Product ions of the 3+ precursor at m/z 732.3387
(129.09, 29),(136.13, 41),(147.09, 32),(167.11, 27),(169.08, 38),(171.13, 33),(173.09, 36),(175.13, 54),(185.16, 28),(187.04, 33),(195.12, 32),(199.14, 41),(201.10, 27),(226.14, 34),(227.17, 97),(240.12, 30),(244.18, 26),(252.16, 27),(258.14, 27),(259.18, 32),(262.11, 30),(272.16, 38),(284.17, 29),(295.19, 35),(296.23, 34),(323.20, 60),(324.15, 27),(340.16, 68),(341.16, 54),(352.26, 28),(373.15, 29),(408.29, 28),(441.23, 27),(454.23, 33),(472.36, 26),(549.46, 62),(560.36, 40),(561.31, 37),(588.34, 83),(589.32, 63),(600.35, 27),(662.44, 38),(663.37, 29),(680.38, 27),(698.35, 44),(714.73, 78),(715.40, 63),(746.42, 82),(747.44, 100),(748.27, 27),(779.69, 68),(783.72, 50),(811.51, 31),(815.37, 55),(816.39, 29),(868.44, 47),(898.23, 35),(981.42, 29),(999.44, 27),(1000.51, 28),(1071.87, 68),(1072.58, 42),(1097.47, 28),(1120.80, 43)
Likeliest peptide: LGSLTPEIVSTPSS(ph)PEEEDK (0.95)
Mods: phosphorylation on S14 | Elemental formula: C90H148N21O40P | Monoisotopic mass: 2193.9930 Da | Precursor mass error: +0.6 ppm | Cleavages seen: 10 of 19 | Source protein: UBX domain-containing protein 2B (Ubxn2b, Q0KL01) | Protein positions: 222-241 | Taxon: Mus musculus
Labelled peaks:
(129.09, 29) <y1-H2O>,(136.13, 41) <none>,(147.09, 32) <y1>,(167.11, 27) <none>,(169.08, 38) <none>,(171.13, 33) <b2>,(173.09, 36) <none>,(175.13, 54) <none>,(185.16, 28) <none>,(187.04, 33) <none>,(195.12, 32) <none>,(199.14, 41) <none>,(201.10, 27) <none>,(226.14, 34) <none>,(227.17, 97) <none>,(240.12, 30) <none>,(244.18, 26) <y2-H2O>,(252.16, 27) <none>,(258.14, 27) <b3>,(259.18, 32) <none>,(262.11, 30) <y2>,(272.16, 38) <none>,(284.17, 29) <none>,(295.19, 35) <none>,(296.23, 34) <none>,(323.20, 60) <none>,(324.15, 27) <none>,(340.16, 68) <none>,(341.16, 54) <none>,(352.26, 28) <none>,(373.15, 29) <y3-H2O>,(408.29, 28) <y7-H3PO4^2>,(441.23, 27) <none>,(454.23, 33) <none>,(472.36, 26) <b5>,(549.46, 62) <none>,(560.36, 40) <none>,(561.31, 37) <none>,(588.34, 83) <none>,(589.32, 63) <none>,(600.35, 27) <none>,(662.44, 38) <none>,(663.37, 29) <none>,(680.38, 27) <b7-H2O>,(698.35, 44) <b7>,(714.73, 78) <none>,(715.40, 63) <none>,(746.42, 82) <y6>,(747.44, 100) <none>,(748.27, 27) <none>,(779.69, 68) <none>,(783.72, 50) <none>,(811.51, 31) <b8>,(815.37, 55) <y7-H3PO4>,(816.39, 29) <y7-H3PO4+i>,(868.44, 47) <none>,(898.23, 35) <none>,(981.42, 29) <none>,(999.44, 27) <y9-H3PO4>,(1000.51, 28) <y8>,(1071.87, 68) <none>,(1072.58, 42) <none>,(1097.47, 28) <y9>,(1120.80, 43) <none>

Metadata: Origin (species): Mus musculus. The data come from Orbitrap Fusion Lumos. Fragment tolerance: 0.5 m/z.